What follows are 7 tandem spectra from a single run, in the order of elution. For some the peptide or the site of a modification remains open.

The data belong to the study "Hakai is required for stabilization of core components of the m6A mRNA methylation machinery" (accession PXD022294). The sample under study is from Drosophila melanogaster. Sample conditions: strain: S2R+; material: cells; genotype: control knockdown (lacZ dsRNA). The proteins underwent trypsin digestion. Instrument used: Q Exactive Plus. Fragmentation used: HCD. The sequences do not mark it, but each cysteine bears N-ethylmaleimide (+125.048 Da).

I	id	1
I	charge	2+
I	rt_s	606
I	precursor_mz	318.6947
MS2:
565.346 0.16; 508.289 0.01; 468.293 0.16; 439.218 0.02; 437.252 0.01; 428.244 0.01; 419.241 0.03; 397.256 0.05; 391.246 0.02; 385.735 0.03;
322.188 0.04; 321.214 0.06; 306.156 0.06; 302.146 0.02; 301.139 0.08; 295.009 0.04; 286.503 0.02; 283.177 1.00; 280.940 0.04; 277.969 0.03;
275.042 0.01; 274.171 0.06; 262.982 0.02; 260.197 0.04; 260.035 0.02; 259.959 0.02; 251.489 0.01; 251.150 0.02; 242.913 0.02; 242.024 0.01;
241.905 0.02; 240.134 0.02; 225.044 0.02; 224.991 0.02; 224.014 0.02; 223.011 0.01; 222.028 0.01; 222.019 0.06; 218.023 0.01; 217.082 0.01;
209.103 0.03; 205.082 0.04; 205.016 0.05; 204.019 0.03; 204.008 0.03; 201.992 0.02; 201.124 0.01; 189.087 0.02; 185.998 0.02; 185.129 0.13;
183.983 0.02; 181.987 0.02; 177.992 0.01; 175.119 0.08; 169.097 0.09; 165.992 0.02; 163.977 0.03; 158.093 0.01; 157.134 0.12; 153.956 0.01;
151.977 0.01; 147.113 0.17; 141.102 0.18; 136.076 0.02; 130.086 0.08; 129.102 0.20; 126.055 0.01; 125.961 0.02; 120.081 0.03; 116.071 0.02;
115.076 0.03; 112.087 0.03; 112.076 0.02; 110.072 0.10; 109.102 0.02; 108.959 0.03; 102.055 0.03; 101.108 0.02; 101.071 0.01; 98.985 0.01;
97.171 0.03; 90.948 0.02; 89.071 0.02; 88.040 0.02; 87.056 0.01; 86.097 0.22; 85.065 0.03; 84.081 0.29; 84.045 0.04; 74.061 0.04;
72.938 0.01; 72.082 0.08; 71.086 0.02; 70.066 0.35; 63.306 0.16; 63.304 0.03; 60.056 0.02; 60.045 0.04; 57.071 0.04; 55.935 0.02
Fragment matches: no ion series assigned
Suggested sequence: unassigned

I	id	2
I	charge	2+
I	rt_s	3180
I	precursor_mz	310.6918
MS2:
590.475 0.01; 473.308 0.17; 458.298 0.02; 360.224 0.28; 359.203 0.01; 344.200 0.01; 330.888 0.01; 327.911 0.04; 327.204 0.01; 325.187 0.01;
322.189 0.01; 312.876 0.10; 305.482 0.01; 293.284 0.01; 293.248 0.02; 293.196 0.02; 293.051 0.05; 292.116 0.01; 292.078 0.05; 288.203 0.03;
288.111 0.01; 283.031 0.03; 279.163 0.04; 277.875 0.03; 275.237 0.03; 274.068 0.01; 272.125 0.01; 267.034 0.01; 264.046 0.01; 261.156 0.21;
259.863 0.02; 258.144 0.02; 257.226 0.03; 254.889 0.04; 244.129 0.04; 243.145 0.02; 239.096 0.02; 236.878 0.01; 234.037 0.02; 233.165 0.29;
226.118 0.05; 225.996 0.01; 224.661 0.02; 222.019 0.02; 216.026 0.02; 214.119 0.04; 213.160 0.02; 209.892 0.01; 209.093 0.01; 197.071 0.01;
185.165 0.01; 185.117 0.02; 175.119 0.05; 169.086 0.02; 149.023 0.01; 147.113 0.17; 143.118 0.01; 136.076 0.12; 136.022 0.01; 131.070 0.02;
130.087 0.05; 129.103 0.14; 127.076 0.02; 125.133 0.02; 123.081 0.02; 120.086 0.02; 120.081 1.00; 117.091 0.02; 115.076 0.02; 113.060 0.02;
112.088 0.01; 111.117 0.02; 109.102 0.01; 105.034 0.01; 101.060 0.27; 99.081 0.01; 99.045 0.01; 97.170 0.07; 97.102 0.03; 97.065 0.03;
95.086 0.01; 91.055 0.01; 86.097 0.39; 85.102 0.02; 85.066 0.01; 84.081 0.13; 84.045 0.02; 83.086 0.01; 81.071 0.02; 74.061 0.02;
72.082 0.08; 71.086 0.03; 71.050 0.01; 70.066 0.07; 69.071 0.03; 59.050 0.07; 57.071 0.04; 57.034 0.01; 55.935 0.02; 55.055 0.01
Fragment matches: no ion series assigned
Suggested sequence: no confident match

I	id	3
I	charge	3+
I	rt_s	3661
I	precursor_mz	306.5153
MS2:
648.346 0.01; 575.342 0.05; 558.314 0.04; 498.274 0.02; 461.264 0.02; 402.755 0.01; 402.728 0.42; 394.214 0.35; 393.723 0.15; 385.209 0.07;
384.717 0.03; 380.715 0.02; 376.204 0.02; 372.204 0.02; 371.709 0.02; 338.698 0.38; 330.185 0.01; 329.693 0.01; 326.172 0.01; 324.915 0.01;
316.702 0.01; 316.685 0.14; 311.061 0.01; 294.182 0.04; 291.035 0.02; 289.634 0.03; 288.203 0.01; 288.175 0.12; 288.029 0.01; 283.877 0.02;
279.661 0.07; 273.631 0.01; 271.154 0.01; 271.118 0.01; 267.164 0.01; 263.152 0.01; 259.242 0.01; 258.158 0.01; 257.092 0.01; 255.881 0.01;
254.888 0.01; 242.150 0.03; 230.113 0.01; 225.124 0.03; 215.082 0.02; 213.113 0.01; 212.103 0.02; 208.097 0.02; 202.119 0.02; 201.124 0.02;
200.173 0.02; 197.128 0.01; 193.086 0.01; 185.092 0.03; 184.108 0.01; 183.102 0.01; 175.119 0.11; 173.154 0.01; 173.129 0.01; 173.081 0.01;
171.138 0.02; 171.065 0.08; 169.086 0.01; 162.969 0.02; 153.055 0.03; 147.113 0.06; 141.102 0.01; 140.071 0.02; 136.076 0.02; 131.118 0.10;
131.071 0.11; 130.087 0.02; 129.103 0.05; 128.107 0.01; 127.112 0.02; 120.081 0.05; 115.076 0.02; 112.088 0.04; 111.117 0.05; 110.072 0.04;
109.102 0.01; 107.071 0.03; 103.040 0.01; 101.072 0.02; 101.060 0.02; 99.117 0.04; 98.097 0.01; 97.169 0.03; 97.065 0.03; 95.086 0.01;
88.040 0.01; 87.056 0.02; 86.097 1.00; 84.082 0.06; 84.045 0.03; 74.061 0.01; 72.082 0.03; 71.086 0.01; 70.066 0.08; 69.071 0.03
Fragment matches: 175.119 y1+ +R, 575.342 y4+ +PFR, 288.175 y4++, 338.698 y5++ +T, 402.728 y6++ +Q, 242.150 b2+ +LQ, 461.264 y3-NH3+, 558.314 y4-NH3+, 279.661 y4-NH3++, 329.693 y5-H2O++, 330.185 y5-NH3++, 393.723 y6-H2O++, 394.214 y6-NH3++, 225.124 b2-NH3+, 326.172 b3-NH3+, 202.119 internal-QT-CO, 212.103 internal-QT-H2O, 230.113 internal-QT, 70.066 immonium P, 74.061 immonium T, 84.045 immonium Q-NH3, 86.097 immonium L/I, 101.072 immonium Q, 112.088 immonium R-NH3, 120.081 immonium F
Suggested sequence: LQTPFRR
Confidence in the match: weak, 55%
Alternatives: none

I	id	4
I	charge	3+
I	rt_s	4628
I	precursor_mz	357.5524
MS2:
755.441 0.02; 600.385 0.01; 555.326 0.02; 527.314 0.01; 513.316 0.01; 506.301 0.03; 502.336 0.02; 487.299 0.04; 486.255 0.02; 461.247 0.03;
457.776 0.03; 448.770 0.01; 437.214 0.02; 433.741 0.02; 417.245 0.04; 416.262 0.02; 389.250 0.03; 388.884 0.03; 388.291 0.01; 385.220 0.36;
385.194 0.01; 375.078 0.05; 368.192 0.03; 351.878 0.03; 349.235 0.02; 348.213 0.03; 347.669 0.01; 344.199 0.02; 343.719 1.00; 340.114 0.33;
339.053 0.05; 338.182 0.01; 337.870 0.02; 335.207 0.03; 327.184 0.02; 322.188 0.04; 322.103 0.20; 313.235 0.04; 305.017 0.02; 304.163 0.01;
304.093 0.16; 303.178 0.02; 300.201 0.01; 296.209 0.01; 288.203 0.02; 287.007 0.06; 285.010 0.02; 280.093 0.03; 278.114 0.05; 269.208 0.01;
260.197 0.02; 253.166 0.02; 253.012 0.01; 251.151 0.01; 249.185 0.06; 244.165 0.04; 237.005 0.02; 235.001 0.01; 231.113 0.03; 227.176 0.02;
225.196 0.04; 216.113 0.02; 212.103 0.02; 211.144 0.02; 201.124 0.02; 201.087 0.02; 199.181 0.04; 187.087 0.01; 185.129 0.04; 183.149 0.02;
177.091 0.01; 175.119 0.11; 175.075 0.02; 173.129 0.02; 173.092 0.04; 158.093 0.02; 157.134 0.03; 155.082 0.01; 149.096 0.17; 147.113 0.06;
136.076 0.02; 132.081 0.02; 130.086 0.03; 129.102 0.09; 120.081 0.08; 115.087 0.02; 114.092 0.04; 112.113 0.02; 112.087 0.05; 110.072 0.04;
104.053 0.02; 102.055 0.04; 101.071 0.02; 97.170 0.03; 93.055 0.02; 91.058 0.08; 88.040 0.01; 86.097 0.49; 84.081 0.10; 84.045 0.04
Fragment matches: 175.119 y1+ +R, 304.163 y2+ +E, 417.245 y3+ +L, 343.719 y5++ +LR, 457.776 y7++ +LD, 385.220 b3+ +RLD, 448.770 b7++, 158.093 y1-NH3+, 335.207 y5-NH3++, 253.166 b2-NH3+, 368.192 b3-NH3+, 351.878 p-NH3+++, 84.045 immonium E-H2O, 86.097 immonium L/I, 88.040 immonium D, 102.055 immonium E, 112.087 immonium R-NH3
Suggested sequence: RLDLRLER
Confidence in the match: weak, 60%
Alternatives: none

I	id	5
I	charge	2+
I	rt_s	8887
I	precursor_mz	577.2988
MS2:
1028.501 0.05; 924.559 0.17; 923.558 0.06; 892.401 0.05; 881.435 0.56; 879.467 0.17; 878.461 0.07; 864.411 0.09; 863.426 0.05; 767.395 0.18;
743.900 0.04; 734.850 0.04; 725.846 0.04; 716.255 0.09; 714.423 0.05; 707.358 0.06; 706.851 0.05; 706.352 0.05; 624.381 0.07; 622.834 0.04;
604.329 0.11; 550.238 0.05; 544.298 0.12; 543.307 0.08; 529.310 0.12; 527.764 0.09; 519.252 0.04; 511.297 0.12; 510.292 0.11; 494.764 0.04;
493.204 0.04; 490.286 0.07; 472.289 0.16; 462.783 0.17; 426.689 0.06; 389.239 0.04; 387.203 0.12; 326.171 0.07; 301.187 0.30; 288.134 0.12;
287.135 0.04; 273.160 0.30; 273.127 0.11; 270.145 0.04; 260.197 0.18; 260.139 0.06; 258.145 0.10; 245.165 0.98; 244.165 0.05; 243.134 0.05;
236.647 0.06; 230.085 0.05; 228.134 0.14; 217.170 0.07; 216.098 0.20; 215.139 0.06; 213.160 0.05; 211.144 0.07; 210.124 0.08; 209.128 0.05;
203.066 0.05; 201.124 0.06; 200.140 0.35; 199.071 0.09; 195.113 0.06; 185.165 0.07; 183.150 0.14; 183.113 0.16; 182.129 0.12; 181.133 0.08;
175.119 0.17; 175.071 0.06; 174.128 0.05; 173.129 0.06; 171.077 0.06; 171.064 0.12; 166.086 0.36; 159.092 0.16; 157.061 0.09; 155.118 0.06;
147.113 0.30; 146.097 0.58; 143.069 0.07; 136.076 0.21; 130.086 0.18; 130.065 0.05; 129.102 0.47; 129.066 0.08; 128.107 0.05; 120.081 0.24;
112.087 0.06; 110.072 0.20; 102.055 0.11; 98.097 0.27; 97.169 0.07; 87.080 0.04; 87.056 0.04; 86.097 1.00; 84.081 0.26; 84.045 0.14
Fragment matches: no ion series assigned
Suggested sequence: unidentified

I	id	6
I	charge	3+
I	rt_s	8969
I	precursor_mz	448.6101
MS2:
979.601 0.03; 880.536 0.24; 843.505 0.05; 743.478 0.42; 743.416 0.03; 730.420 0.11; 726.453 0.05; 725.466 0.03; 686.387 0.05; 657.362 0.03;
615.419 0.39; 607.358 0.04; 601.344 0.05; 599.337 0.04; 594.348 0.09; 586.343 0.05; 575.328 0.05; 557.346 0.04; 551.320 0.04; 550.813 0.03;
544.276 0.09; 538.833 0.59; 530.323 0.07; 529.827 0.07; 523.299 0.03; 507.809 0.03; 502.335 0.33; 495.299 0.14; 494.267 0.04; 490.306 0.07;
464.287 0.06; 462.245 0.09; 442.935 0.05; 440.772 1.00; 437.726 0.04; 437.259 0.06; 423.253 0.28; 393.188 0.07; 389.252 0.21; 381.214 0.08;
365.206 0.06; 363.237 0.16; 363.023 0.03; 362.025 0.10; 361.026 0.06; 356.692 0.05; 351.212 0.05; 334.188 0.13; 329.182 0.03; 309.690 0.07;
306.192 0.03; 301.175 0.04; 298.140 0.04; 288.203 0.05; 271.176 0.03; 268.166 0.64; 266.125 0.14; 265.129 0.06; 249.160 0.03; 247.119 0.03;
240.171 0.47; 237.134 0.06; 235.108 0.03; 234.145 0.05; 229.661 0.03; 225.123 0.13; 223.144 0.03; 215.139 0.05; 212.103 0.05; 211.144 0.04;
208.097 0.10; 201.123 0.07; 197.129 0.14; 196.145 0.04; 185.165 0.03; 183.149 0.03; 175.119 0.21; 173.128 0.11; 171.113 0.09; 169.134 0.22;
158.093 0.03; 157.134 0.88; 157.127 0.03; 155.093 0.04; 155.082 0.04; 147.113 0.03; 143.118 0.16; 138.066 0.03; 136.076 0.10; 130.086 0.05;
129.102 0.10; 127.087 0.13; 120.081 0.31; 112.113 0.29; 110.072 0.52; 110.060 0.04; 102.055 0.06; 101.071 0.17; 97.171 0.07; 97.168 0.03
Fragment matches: no ion series assigned
Suggested sequence: none found

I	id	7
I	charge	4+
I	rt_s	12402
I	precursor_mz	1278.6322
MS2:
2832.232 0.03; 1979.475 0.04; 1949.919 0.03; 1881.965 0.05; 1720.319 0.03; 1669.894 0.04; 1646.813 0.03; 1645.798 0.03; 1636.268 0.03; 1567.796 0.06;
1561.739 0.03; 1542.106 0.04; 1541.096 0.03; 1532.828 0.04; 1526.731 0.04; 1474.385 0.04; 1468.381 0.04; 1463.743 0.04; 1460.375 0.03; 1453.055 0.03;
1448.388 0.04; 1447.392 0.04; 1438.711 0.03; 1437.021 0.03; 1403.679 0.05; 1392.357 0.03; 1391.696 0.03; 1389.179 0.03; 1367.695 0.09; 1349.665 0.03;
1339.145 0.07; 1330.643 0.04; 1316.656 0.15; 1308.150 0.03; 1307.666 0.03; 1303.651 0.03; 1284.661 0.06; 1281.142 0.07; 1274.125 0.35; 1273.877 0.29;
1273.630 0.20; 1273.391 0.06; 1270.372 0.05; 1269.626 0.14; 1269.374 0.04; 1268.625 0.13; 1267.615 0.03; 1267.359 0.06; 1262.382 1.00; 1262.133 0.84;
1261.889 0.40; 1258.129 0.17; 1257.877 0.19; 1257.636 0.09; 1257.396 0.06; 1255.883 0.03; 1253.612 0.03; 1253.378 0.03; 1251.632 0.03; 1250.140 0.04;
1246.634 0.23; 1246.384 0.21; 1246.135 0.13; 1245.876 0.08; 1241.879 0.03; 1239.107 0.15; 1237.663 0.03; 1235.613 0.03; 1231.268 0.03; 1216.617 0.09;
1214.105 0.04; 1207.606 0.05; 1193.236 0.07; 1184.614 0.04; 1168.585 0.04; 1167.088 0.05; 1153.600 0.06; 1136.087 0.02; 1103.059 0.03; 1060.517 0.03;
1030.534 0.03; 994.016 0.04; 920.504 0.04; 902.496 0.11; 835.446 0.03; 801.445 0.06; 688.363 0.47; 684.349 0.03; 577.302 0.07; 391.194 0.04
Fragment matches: no ion series assigned
Suggested sequence: unidentified